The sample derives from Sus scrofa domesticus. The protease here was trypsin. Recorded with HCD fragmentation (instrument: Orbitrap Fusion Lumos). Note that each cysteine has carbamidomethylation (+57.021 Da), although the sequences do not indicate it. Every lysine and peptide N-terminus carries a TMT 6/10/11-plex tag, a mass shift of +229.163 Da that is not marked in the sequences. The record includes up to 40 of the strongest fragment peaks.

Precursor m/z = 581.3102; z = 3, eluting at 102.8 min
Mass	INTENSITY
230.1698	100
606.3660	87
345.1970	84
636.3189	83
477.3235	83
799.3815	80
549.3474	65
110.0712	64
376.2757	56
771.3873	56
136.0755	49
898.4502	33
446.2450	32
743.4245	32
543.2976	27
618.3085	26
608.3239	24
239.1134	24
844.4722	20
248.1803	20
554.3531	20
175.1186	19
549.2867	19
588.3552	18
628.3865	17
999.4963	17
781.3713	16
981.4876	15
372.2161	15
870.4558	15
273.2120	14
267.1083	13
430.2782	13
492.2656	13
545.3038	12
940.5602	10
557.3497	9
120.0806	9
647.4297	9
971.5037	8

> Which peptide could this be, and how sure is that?
N(+0.98)FGSYVTHETK
Certainty: 99%

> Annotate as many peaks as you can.
230.1698 → intact tag
606.3660 → y3
345.1970 → b1
636.3189 → b4
477.3235 → y2
799.3815 → b5
110.0712 → Imm-H
376.2757 → y1
771.3873 → a5
136.0755 → Imm-Y
898.4502 → b6
743.4245 → y4
618.3085 → b4-H2O
608.3239 → a4
239.1134 → internal TH
844.4722 → y5
549.2867 → b3
588.3552 → y3-H2O
999.4963 → b7
781.3713 → b5-H2O
981.4876 → b7-H2O
372.2161 → y4++
870.4558 → a6
267.1083 → internal HE
492.2656 → b2
120.0806 → Imm-F
971.5037 → a7

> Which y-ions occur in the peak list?
y1, y2, y3, y4 and y5.

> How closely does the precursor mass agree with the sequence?
Expected m/z 581.3102; deviation 0.0 ppm.

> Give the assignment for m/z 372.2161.
Peak at m/z 372.2161, assigned y4++: the last 4 residues (HETK), charge 2+.

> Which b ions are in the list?
b1, b2, b3, b4, b5, b6 and b7.